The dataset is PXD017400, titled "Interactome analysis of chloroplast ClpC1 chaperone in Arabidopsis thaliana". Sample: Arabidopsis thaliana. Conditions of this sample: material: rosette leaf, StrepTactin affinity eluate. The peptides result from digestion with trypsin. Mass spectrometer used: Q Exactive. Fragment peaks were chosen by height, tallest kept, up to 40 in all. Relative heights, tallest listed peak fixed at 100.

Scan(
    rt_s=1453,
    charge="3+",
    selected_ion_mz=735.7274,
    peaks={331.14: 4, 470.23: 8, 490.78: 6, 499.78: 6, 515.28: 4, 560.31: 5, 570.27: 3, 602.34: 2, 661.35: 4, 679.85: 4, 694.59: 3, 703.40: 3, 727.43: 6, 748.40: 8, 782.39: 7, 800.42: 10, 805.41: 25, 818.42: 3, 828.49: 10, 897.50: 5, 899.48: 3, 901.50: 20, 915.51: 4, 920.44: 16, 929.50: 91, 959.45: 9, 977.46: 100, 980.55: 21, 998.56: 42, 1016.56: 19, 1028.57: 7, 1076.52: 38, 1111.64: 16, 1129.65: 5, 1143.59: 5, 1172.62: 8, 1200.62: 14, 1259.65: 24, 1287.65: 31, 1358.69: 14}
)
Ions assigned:
- 560.31: y5
- 661.35: y6 +T
- 748.40: y7 +S
- 805.41: y8 +G
- 920.44: y9 +D
- 977.46: y10 +G
- 1076.52: y11 +V
- 727.43: b6
- 828.49: b7 +T
- 915.51: b8 +S
- 1016.56: b9 +T
- 1129.65: b10 +I
- 959.45: y10-H2O
- 897.50: b8-H2O
- 998.56: b9-H2O
- 499.78: b9-H2O++
- 1111.64: b10-H2O
Peptide: VVLTK(+57.02)ETSTIVGDGSTQDAVK
Estimated confidence: 30%
Could also be: (+57.02)-VVLTKETSTIVGDGSTQDAVK, 30%; VVLTKE(+57.02)TSTIVGDGSTQDAVK, 10%; other, 30%
These differ only in where the modification sits.